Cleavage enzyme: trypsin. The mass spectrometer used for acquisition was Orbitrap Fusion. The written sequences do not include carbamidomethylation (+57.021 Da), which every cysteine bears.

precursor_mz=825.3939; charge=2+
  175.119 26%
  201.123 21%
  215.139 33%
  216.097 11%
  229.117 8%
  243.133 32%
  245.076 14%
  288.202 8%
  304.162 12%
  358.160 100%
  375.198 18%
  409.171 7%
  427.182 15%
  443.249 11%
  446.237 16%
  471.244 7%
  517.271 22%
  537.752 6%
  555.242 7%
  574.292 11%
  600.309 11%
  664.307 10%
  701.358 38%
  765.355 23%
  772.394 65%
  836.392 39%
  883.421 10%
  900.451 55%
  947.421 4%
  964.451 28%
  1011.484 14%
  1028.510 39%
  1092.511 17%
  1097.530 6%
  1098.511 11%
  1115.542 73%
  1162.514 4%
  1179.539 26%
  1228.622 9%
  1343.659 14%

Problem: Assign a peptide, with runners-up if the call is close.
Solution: IEDLSQQATM[+15.9949]AAAER, probability 0.99

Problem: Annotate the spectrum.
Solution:
175.119 → y1
201.123 → LS internal
215.139 → a2
216.097 → SQ internal
229.117 → DL internal
243.133 → b2
245.076 → ED internal
304.162 → y2
358.160 → b3
375.198 → y3
443.249 → a4
446.237 → y4
471.244 → b4
517.271 → y5
537.752 → y10-H2O++
600.309 → y6-CH4SO
664.307 → y6
701.358 → y7-CH4SO
765.355 → y7
772.394 → y8-CH4SO
836.392 → y8
900.451 → y9-CH4SO
947.421 → y9-NH3
964.451 → y9
1028.510 → y10-CH4SO
1092.511 → y10
1115.542 → y11-CH4SO
1162.514 → y11-NH3
1179.539 → y11
1228.622 → y12-CH4SO
1343.659 → y13-CH4SO

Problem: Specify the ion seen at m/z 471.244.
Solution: m/z 471.244 corresponds to b4, i.e. the first 4 residues (IEDL), charge 1+.

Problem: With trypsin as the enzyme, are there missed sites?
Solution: Zero.

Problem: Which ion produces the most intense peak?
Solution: The ion observed at m/z 358.160 is b3. It represents the first 3 residues (IED), charge 1+.

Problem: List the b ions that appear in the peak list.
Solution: b2, b3 and b4.